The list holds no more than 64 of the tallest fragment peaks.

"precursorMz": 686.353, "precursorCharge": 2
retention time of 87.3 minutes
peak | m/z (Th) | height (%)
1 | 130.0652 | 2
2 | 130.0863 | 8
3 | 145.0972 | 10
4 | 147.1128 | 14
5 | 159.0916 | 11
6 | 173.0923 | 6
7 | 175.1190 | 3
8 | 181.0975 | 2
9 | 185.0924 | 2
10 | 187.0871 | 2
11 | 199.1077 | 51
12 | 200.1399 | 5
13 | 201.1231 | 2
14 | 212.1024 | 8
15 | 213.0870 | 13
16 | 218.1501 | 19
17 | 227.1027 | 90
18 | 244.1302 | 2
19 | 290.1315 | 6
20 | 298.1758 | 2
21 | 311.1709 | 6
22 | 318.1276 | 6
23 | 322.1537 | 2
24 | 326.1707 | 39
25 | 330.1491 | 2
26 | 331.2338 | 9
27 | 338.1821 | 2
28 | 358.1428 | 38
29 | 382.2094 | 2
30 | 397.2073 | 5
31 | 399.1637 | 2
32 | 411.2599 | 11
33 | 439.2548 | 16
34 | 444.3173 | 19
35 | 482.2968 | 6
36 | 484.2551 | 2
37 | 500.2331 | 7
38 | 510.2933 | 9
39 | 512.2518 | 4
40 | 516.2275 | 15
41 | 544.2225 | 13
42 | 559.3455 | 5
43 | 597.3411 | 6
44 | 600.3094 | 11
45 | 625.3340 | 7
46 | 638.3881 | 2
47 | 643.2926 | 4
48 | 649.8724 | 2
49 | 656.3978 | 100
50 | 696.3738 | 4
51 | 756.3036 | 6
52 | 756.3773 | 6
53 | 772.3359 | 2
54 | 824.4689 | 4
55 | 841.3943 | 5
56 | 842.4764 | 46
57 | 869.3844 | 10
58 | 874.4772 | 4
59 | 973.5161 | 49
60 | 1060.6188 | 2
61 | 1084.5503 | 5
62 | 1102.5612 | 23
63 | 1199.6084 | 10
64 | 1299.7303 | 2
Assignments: y6 656.3978 | PE internal 227.1027 | TP internal 199.1077 | y8 973.5161 | y7 842.4764 | PDL internal 326.1707 | PEM internal 358.1428 | y9 1102.5612 | y2 218.1501 | y4 444.3173 | PDLI internal 439.2548 | y1 147.1128 | PEMW internal 544.2225 | PD internal 213.0870 | y10++ 600.3094 | immonium W 159.0916 | y10 1199.6084 | a2 145.0972 | y3 331.2338 | PDLIA internal 510.2933 | y1-NH3 130.0863 | MW-CO internal 290.1315 | MW internal 318.1276 | b2 173.0923 | PEMWPD internal 756.3036 | y2-H2O 200.1399 | y9-H2O 1084.5503 | y5 559.3455 | WPDL internal 512.2518 | y7-H2O 824.4689 | y2-NH3 201.1231 | TP-H2O internal 181.0975 | PD-CO internal 185.0924 | WPD internal 399.1637 | y6-H2O 638.3881
Proposed sequence: ATPEMWPDLIAK
Confidence in the match: 0.99
Modifications: none
Molecular formula: C63H98N14O18S
Explained intensity: 83%
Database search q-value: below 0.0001
Observed mass: 1370.691 Da

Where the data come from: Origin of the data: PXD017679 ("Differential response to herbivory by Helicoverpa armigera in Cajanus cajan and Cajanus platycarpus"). The analysed material came from Cajanus cajan. Proteins were digested with trypsin. MS instrument: Q Exactive HF.